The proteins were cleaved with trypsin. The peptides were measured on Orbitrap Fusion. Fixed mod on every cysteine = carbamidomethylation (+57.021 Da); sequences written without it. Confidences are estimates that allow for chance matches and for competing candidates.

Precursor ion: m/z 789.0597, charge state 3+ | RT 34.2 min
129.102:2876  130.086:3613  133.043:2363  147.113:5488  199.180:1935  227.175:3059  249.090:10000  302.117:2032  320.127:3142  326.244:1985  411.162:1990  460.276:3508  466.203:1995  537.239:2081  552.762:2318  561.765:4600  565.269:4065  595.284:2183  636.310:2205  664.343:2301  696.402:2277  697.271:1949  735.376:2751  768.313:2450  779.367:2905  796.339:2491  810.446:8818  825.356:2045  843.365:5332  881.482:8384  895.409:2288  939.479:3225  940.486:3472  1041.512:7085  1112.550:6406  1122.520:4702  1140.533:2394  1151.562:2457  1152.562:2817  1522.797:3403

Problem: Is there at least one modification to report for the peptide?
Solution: Yes. Reportable: oxidation on M1.

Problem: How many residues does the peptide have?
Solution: 23 residues long.

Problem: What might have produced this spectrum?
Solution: M(+15.99)TALGDHTPLSLACAGGHVDVVK
Confidence: very high

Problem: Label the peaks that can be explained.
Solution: 129.102 is y1-H2O | 130.086 is y1-NH3 | 133.043 is imm(C(cam)) | 147.113 is y1 | 249.090 is b2 | 302.117 is b3-H2O | 320.127 is b3 | 411.162 is internal GDHT | 460.276 is y4 | 561.765 is b11-H2O++ | 696.402 is y6 | 779.367 is b8-CH4SO | 810.446 is y8 | 825.356 is b8-H2O | 843.365 is b8 | 881.482 is y9 | 1041.512 is y10 | 1112.550 is y11 | 1122.520 is b11-H2O | 1140.533 is b11 | 1522.797 is y15

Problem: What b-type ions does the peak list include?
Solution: b2, b3, b8 and b11.

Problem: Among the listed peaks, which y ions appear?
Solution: y1, y4, y6, y8, y9, y10, y11 and y15.

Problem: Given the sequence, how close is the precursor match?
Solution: Theoretical m/z 789.0595; mass error +0.3 ppm.

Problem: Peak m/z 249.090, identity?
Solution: You are looking at b2 at m/z 249.090, which corresponds to the first 2 residues (MT), charge 1+.